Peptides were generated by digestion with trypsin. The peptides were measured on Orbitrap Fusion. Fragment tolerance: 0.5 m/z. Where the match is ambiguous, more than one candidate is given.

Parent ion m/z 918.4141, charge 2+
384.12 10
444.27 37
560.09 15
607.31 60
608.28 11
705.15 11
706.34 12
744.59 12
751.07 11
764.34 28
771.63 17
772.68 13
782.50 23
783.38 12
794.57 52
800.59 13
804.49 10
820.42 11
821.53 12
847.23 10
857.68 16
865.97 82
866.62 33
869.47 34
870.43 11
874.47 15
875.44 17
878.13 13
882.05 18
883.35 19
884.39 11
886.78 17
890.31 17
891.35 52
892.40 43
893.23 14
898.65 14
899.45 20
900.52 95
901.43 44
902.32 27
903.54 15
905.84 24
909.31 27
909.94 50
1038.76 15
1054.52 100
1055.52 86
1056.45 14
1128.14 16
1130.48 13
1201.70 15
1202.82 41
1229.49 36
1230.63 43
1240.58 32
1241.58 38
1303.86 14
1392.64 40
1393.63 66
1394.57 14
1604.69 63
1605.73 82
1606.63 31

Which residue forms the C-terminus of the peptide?
Arginine [R].

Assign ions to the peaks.
y4 (444.27), y5 +Y (607.31), y6 +V (706.34), y7 +N (820.42), y9 +HP (1054.52), y10 +W (1240.58), y12++ +EM (751.07), y13++ +S (794.57), b9 (1130.48), b10 +V (1229.49), b11 +Y (1392.64), b13 +PD (1604.69), y8-H2O (899.45), b6-H2O (764.34), parent-H2O++ (909.31), y5 isotope (608.28)

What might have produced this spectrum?
FTSEMWHPNVYPDGR
ID confidence: confident

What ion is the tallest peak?
Ion: y9. m/z: 1054.52. Corresponds to the last 9 residues (HPNVYPDGR), charge 1+.

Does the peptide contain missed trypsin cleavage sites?
No site was missed.

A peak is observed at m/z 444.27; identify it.
The signal at m/z 444.27 corresponds to y4, namely the last 4 residues (PDGR), charge 1+.